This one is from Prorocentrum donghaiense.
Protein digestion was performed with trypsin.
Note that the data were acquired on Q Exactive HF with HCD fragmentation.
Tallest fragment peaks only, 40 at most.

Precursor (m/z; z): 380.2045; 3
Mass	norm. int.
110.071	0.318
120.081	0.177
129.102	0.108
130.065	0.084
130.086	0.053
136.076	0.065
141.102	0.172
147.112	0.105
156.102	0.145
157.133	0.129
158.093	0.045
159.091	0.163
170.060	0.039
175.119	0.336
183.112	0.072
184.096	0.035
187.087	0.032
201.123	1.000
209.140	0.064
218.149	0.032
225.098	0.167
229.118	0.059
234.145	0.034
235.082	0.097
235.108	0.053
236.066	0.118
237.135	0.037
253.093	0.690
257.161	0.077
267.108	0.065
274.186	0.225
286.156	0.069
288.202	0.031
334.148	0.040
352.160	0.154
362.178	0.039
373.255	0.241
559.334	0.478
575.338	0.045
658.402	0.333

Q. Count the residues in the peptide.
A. 9 amino acid residues.

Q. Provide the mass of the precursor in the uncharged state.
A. Neutral mass: 1137.592 Da; formula: (m/z − 1.00728) × 3.

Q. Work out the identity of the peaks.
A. [(175.12, "y1"), (274.19, "y2"), (373.26, "y3"), (559.33, "y4"), (658.40, "y5"), (229.12, "b2"), (158.09, "y1-17"), (257.16, "y2-17"), (201.12, "a2"), (209.14, "internal HV-28"), (225.10, "internal DH-28"), (237.14, "internal HV"), (253.09, "internal DH"), (286.16, "internal VW"), (352.16, "internal DHV"), (110.07, "H immonium"), (159.09, "W immonium")]

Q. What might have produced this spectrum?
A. DIDHVWVVR - 99%

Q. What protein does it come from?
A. GST N-terminal domain-containing protein (PCOR1329_LOCUS61188, A0ABN9VXN7, Prorocentrum cordatum), residues 25 to 33.

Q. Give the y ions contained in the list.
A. y1, y2, y3, y4 and y5.